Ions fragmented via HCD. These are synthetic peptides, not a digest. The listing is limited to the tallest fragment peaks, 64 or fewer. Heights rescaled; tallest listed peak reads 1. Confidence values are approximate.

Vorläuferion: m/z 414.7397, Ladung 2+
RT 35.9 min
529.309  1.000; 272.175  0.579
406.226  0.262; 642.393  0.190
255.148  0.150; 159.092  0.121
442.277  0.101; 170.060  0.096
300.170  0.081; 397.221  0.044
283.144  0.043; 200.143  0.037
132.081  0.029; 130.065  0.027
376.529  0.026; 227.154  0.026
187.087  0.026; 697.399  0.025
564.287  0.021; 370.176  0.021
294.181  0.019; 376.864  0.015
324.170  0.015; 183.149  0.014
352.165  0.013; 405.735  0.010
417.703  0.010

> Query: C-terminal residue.
Arginine [R].

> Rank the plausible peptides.
  WISGLPR 0.99

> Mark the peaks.
mz,ion
159.092,W immonium
255.148,y2-NH3
300.170,b2
405.735,precursor-H2O++
406.226,precursor-NH3++
442.277,y4
529.309,y5
642.393,y6